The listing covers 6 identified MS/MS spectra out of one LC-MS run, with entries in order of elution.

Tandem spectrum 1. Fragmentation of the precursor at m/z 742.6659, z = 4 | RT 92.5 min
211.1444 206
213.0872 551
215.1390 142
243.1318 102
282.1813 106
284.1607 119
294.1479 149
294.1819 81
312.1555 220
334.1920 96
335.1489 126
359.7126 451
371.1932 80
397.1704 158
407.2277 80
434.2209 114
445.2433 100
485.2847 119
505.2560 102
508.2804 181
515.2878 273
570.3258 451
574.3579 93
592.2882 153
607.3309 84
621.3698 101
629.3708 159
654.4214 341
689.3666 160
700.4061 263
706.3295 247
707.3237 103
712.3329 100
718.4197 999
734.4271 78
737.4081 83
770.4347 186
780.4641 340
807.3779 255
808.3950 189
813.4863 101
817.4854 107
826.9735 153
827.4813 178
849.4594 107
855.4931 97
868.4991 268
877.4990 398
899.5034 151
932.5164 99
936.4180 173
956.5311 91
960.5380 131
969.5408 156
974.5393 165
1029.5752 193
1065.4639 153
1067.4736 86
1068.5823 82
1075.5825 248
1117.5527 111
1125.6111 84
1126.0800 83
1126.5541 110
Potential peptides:
  KASSPVPLPPVTHLDLTPSPDVPLTIM[+15.9949]K picked at isotope +1	very high
Mods: oxidation on M27 | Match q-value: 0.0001 | Stretches of unproven order: K1-V6, P9-D15, P18-S19, T25-I26, M27-K28
Fragment annotation:
211.1444 206 internal PL
213.0872 551 internal PD
215.1390 142 internal LT
243.1318 102 ?
282.1813 106 ?
284.1607 119 internal SPV
294.1479 149 y2
294.1819 81 internal PVP
312.1555 220 internal PDV
334.1920 96 b7(2+)
335.1489 126 ?
359.7126 451 y6(2+)
371.1932 80 internal SSPV
397.1704 158 internal PSPD
407.2277 80 ?
434.2209 114 ?
445.2433 100 ?
485.2847 119 ?
505.2560 102 ?
508.2804 181 y4
515.2878 273 y9(2+)
570.3258 451 b6
574.3579 93 ?
592.2882 153 ?
607.3309 84 y11(2+)
621.3698 101 y5
629.3708 159 ?
654.4214 341 y6-CH4SO
689.3666 160 ?
700.4061 263 y6-H2O
706.3295 247 ?
707.3237 103 ?
712.3329 100 ?
718.4197 999 y6
734.4271 78 ?
737.4081 83 ?
770.4347 186 b15(2+)
780.4641 340 b8
807.3779 255 ?
808.3950 189 ?
813.4863 101 ?
817.4854 107 y7
826.9735 153 b16(2+)
827.4813 178 b16(2+) M+1
849.4594 107 ?
855.4931 97 ?
868.4991 268 b17-H2O(2+)
877.4990 398 ?
899.5034 151 ?
932.5164 99 y8
936.4180 173 ?
956.5311 91 ?
960.5380 131 b19-H2O(2+)
969.5408 156 b19(2+)
974.5393 165 ?
1029.5752 193 y9
1065.4639 153 ?
1067.4736 86 ?
1068.5823 82 ?
1075.5825 248 b21(2+)
1117.5527 111 ?
1125.6111 84 ?
1126.0800 83 ?
1126.5541 110 ?

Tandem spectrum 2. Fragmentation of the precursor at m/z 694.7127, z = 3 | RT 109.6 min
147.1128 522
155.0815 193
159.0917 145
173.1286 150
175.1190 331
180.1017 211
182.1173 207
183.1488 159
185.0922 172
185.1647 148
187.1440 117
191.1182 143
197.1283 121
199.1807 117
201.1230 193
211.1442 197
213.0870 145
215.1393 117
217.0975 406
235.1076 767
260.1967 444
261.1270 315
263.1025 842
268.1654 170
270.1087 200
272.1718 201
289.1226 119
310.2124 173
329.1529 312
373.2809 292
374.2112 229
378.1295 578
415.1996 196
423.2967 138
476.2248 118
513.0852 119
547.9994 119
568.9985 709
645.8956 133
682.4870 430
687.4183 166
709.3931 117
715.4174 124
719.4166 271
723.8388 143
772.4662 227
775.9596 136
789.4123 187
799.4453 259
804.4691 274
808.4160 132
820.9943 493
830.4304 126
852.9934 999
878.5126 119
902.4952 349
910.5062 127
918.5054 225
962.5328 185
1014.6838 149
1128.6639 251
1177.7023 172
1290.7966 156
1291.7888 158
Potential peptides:
  FDDPGLM[+15.9949]LM[+31.9898]GFKPLVLLK	high
Mods: oxidation on M7 and dioxidation on M9 | Precursor error: +10.6 ppm | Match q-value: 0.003 | Stretches of unproven order: F1-D2, M9-K12, P13-V15
Fragment annotation:
147.1128 522 y1
155.0815 193 internal PG
159.0917 145 ?
173.1286 150 ?
175.1190 331 ?
180.1017 211 ?
182.1173 207 ?
183.1488 159 internal PL-CO
185.0922 172 internal DP-CO
185.1647 148 ?
187.1440 117 y3(2+)
191.1182 143 ?
197.1283 121 ?
199.1807 117 ?
201.1230 193 ?
211.1442 197 internal PL
213.0870 145 internal DP
215.1393 117 ?
217.0975 406 ?
235.1076 767 a2
260.1967 444 y2
261.1270 315 internal LM[+15.9949]
263.1025 842 b2
268.1654 170 internal PGL
270.1087 200 internal DPG
272.1718 201 ?
289.1226 119 ?
310.2124 173 internal PLV
329.1529 312 ?
373.2809 292 y3
374.2112 229 internal LM[+15.9949]L
378.1295 578 b3
415.1996 196 internal PGLM[+15.9949]
423.2967 138 internal PLVL
476.2248 118 ?
513.0852 119 ?
547.9994 119 ?
568.9985 709 y15(3+)
645.8956 133 y11(2+)
682.4870 430 y6
687.4183 166 y12-CH4SO(2+)
709.3931 117 ?
715.4174 124 ?
719.4166 271 y12(2+)
723.8388 143 ?
772.4662 227 y14-CH4SO(2+)
775.9596 136 y13(2+)
789.4123 187 ?
799.4453 259 ?
804.4691 274 y14(2+)
808.4160 132 ?
820.9943 493 y15-CH4SO(2+)
830.4304 126 ?
852.9934 999 y15(2+)
878.5126 119 y16-CH4SO(2+)
902.4952 349 ?
910.5062 127 y16(2+)
918.5054 225 ?
962.5328 185 ?
1014.6838 149 ?
1128.6639 251 ?
1177.7023 172 y10
1290.7966 156 y11
1291.7888 158 y11 M+1

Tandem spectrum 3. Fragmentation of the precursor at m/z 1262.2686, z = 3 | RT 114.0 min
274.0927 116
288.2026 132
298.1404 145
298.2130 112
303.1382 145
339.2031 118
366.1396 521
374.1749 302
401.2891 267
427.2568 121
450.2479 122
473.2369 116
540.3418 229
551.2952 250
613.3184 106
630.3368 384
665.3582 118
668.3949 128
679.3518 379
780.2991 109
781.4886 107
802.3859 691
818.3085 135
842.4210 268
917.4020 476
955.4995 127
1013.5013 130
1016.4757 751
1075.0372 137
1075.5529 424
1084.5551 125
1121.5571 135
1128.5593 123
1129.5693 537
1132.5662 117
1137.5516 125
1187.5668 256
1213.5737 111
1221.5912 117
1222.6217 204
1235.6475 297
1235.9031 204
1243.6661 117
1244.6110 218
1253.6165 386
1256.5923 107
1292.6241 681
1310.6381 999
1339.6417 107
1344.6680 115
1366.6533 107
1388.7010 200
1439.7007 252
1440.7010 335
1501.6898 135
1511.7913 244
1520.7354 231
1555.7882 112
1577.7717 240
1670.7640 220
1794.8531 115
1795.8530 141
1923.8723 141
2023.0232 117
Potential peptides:
  GTSLNPLQFDNPAELYVEDTGDIYIVDGDGGLNNR picked at isotope +3	high
Mods: none | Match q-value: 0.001 | Stretches of unproven order: G1-N5, P6-N11, P12-T20, D22-I23, G28-D29, G30-R35
Fragment annotation:
274.0927 116 ?
288.2026 132 ?
298.1404 145 internal PAE
298.2130 112 ?
303.1382 145 ?
339.2031 118 internal PLQ
366.1396 521 ?
374.1749 302 ?
401.2891 267 ?
427.2568 121 ?
450.2479 122 ?
473.2369 116 b5
540.3418 229 ?
551.2952 250 ?
613.3184 106 ?
630.3368 384 y6
665.3582 118 b7-H2O
668.3949 128 ?
679.3518 379 ?
780.2991 109 ?
781.4886 107 ?
802.3859 691 y8
818.3085 135 ?
842.4210 268 ?
917.4020 476 y9
955.4995 127 ?
1013.5013 130 ?
1016.4757 751 y10
1075.0372 137 ?
1075.5529 424 ?
1084.5551 125 ?
1121.5571 135 ?
1128.5593 123 ?
1129.5693 537 y11
1132.5662 117 ?
1137.5516 125 ?
1187.5668 256 b11
1213.5737 111 ?
1221.5912 117 ?
1222.6217 204 ?
1235.6475 297 ?
1235.9031 204 ?
1243.6661 117 ?
1244.6110 218 ?
1253.6165 386 ?
1256.5923 107 ?
1292.6241 681 y12
1310.6381 999 ?
1339.6417 107 ?
1344.6680 115 ?
1366.6533 107 ?
1388.7010 200 y13-NH3
1439.7007 252 ?
1440.7010 335 ?
1501.6898 135 ?
1511.7913 244 ?
1520.7354 231 y14
1555.7882 112 ?
1577.7717 240 y15
1670.7640 220 ?
1794.8531 115 ?
1795.8530 141 ?
1923.8723 141 ?
2023.0232 117 ?

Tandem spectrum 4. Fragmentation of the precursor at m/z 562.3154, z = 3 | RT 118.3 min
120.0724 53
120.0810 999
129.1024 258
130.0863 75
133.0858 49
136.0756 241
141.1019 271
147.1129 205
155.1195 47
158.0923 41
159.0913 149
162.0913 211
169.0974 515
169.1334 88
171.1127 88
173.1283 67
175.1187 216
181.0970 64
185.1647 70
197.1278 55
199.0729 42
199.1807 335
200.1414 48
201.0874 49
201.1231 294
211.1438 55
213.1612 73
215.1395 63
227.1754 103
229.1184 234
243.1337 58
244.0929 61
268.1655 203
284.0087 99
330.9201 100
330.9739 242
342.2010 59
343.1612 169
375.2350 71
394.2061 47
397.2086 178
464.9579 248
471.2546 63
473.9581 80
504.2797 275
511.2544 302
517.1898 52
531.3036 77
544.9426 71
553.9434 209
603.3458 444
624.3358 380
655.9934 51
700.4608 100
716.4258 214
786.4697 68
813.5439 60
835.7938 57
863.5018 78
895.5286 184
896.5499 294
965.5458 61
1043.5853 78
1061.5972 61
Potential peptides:
  [+26.0157]-AAVENLPTFLVELSR	high
Mods: an acetaldehyde adduct on the N-terminus | Precursor error: +2.8 ppm | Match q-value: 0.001 | Stretches of unproven order: A1-A2, P7-T8, L13-S14
Fragment annotation:
120.0724 53 ?
120.0810 999 imm. F
129.1024 258 ?
130.0863 75 ?
133.0858 49 ?
136.0756 241 ?
141.1019 271 a2
147.1129 205 ?
155.1195 47 ?
158.0923 41 y1-NH3
159.0913 149 ?
162.0913 211 ?
169.0974 515 b2
169.1334 88 ?
171.1127 88 internal AV
173.1283 67 internal LS-CO
175.1187 216 y1
181.0970 64 ?
185.1647 70 internal LV-CO
197.1278 55 ?
199.0729 42 ?
199.1807 335 ?
200.1414 48 ?
201.0874 49 ?
201.1231 294 internal LS
211.1438 55 internal LP
213.1612 73 internal LV
215.1395 63 internal EL-CO
227.1754 103 ?
229.1184 234 internal VE
243.1337 58 internal EL
244.0929 61 internal EN
268.1655 203 b3
284.0087 99 ?
330.9201 100 ?
330.9739 242 ?
342.2010 59 internal LVE
343.1612 169 internal VEN
375.2350 71 y3
394.2061 47 ?
397.2086 178 b4
464.9579 248 ?
471.2546 63 ?
473.9581 80 ?
504.2797 275 y4
511.2544 302 b5
517.1898 52 ?
531.3036 77 y9(2+)
544.9426 71 ?
553.9434 209 ?
603.3458 444 y5
624.3358 380 b6
655.9934 51 ?
700.4608 100 ?
716.4258 214 y6
786.4697 68 ?
813.5439 60 ?
835.7938 57 ?
863.5018 78 y7
895.5286 184 ?
896.5499 294 ?
965.5458 61 ?
1043.5853 78 y9-H2O
1061.5972 61 y9

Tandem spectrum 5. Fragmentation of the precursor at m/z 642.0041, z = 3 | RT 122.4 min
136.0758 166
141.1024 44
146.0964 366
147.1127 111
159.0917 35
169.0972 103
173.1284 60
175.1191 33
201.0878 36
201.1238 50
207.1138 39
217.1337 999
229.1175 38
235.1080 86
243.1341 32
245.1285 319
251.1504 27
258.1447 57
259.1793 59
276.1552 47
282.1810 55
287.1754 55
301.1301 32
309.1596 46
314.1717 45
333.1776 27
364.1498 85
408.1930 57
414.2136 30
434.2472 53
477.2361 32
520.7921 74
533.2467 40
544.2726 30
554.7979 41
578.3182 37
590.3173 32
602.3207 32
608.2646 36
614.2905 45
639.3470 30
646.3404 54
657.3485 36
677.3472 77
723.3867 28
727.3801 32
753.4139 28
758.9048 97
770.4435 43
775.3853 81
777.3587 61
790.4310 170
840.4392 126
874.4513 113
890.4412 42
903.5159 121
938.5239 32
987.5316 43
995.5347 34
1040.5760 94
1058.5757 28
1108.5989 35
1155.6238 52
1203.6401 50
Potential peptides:
  [+26.0157]-AFYAELYHIISSNLEK	high
Mods: an acetaldehyde adduct on the N-terminus | Precursor error: +6.6 ppm | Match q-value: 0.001 | Stretches of unproven order: A1-F2, E5-L6, S12-L14
Fragment annotation:
136.0758 166 imm. Y
141.1024 44 ?
146.0964 366 ?
147.1127 111 y1
159.0917 35 ?
169.0972 103 ?
173.1284 60 internal IS-CO
175.1191 33 ?
201.0878 36 internal AE
201.1238 50 internal IS
207.1138 39 internal YA-CO
217.1337 999 a2
229.1175 38 ?
235.1080 86 internal YA
243.1341 32 internal EL
245.1285 319 b2
251.1504 27 internal HI
258.1447 57 y2-H2O
259.1793 59 ?
276.1552 47 y2
282.1810 55 ?
287.1754 55 ?
301.1301 32 internal YH
309.1596 46 ?
314.1717 45 internal AEL
333.1776 27 ?
364.1498 85 internal YAE
408.1930 57 b3
414.2136 30 internal LYH
434.2472 53 ?
477.2361 32 internal YAEL
520.7921 74 y9(2+)
533.2467 40 ?
544.2726 30 ?
554.7979 41 ?
578.3182 37 ?
590.3173 32 y5
602.3207 32 y10(2+)
608.2646 36 ?
614.2905 45 ?
639.3470 30 ?
646.3404 54 ?
657.3485 36 ?
677.3472 77 y6
723.3867 28 y12(2+)
727.3801 32 ?
753.4139 28 ?
758.9048 97 y13(2+)
770.4435 43 ?
775.3853 81 ?
777.3587 61 ?
790.4310 170 y7
840.4392 126 y14(2+)
874.4513 113 ?
890.4412 42 ?
903.5159 121 y8
938.5239 32 ?
987.5316 43 ?
995.5347 34 ?
1040.5760 94 y9
1058.5757 28 ?
1108.5989 35 ?
1155.6238 52 ?
1203.6401 50 y10

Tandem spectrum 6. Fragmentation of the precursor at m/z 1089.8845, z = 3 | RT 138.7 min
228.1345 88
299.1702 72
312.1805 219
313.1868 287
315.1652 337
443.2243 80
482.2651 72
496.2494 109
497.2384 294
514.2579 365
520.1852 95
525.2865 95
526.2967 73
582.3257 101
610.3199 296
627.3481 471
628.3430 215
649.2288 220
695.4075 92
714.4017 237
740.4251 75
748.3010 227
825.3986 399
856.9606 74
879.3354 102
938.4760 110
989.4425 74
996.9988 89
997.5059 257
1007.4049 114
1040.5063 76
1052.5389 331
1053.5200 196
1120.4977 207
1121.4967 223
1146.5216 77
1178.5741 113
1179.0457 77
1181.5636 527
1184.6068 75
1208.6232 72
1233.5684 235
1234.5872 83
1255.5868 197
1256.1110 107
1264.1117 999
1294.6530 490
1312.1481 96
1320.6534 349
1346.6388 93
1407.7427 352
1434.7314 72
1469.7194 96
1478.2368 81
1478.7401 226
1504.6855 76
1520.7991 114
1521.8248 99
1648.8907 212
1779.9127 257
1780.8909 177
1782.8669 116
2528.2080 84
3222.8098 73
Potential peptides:
  ALQSNIIPFC[+57.0215]DEVMQLLLENLGNENVHR picked at isotope +1	high
Mods: carbamidomethylation on C10 | Stretches of unproven order: A1-Q3, S4-N5, P8-V13, G22-E24, N25-V26, H27-R28
Fragment annotation:
228.1345 88 internal NI
299.1702 72 ?
312.1805 219 y2
313.1868 287 b3
315.1652 337 internal SNI
443.2243 80 internal LQSN
482.2651 72 ?
496.2494 109 b5-H2O
497.2384 294 b5-NH3
514.2579 365 b5
520.1852 95 internal PFC[+57.0215]D
525.2865 95 y4
526.2967 73 ?
582.3257 101 ?
610.3199 296 b6-NH3
627.3481 471 b6
628.3430 215 ?
649.2288 220 internal PFC[+57.0215]DE
695.4075 92 ?
714.4017 237 ?
740.4251 75 b7
748.3010 227 internal PFC[+57.0215]DEV
825.3986 399 y7
856.9606 74 ?
879.3354 102 ?
938.4760 110 y8
989.4425 74 ?
996.9988 89 ?
997.5059 257 ?
1007.4049 114 ?
1040.5063 76 ?
1052.5389 331 y9
1053.5200 196 y18-NH3(2+)
1120.4977 207 ?
1121.4967 223 ?
1146.5216 77 ?
1178.5741 113 ?
1179.0457 77 ?
1181.5636 527 y10
1184.6068 75 ?
1208.6232 72 ?
1233.5684 235 ?
1234.5872 83 ?
1255.5868 197 y21-NH3(2+)
1256.1110 107 ?
1264.1117 999 y21(2+)
1294.6530 490 y11
1312.1481 96 y22-NH3(2+)
1320.6534 349 y22(2+)
1346.6388 93 ?
1407.7427 352 y12
1434.7314 72 ?
1469.7194 96 b13-H2O
1478.2368 81 ?
1478.7401 226 ?
1504.6855 76 ?
1520.7991 114 y13
1521.8248 99 ?
1648.8907 212 y14
1779.9127 257 y15
1780.8909 177 ?
1782.8669 116 ?
2528.2080 84 ?
3222.8098 73 ?

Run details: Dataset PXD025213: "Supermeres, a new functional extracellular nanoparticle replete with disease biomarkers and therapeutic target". The sample was taken from Homo sapiens. Proteins were digested with trypsin. The spectra come from Q Exactive Plus, and fragmentation was by HCD.